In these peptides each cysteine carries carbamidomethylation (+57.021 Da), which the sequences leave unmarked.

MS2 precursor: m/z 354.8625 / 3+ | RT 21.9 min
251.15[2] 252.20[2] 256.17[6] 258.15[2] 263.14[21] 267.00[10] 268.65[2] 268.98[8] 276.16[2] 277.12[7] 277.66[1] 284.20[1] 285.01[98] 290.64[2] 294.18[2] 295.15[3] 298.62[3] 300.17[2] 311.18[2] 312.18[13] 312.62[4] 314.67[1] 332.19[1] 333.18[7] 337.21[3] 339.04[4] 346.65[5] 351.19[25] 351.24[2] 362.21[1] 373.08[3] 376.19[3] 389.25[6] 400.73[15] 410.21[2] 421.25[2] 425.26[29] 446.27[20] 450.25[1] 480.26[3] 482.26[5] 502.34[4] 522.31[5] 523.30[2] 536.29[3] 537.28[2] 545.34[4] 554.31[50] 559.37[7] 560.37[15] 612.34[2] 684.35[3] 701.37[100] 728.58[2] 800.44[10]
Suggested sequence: VYVFELHR (99%)
Modifications: none | Chemical formula: C51H75N13O12 | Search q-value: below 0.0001 | Protein: histidine kinase (MXAN_0195, Q1DFU6) | Neutral mass: 1061.566 Da | Order taken from the database: H7-R8
Assigned peaks: 251.15 [internal-LH], 263.14 [b2], 268.65 [y4-H2O^2+], 277.12 [internal-FE], 277.66 [y4^2+], 295.15 [y2-NH3], 312.18 [y2], 351.19 [y5^2+], 376.19 [internal-VFE], 400.73 [y6^2+], 410.21 [internal-YVF], 425.26 [y3], 482.26 [y7^2+], 536.29 [y4-H2O], 537.28 [y4-NH3], 554.31 [y4], 684.35 [y5-NH3], 701.37 [y5], 800.44 [y6]

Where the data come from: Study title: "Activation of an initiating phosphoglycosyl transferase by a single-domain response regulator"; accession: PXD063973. Sample: Myxococcus xanthus DK 1622. Experimental condition: strain: DK1622 background; material: cells. Protein cleavage by trypsin. Measured on Orbitrap Exploris 480 (HCD).